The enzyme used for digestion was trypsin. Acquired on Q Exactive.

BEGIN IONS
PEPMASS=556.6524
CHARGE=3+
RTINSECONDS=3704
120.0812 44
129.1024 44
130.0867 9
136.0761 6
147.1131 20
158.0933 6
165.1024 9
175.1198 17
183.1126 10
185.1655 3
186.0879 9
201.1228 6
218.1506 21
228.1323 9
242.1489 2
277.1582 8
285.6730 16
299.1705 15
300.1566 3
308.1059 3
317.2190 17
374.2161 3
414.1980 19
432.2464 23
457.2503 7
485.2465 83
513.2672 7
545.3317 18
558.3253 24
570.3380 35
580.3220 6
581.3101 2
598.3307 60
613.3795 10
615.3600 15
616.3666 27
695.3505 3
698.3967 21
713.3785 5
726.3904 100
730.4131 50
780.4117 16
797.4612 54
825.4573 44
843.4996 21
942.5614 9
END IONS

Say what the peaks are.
{"129.1024": "y1-18", "130.0867": "y1-17", "147.1131": "y1", "158.0933": "internal NA-28", "186.0879": "internal NA", "201.1228": "y2-17", "218.1506": "y2", "242.1489": "internal QL", "299.1705": "internal LNA", "300.1566": "internal ALD", "317.2190": "y3", "414.1980": "internal NALD", "432.2464": "y4", "457.2503": "a4", "485.2465": "b4", "545.3317": "y5", "570.3380": "a5", "580.3220": "b5-18", "581.3101": "b5-17", "598.3307": "b5", "616.3666": "y6", "698.3967": "a6", "713.3785": "y7-17", "726.3904": "b6", "730.4131": "y7", "797.4612": "a7", "825.4573": "b7", "843.4996": "y8", "942.5614": "y9"}

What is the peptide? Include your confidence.
AREQLQVLNALDVAK
Reliability: 99%

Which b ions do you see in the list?
b4, b5, b6 and b7.

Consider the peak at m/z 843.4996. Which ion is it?
m/z 843.4996 is assigned as y8, that is, the last 8 residues (LNALDVAK), charge 1+.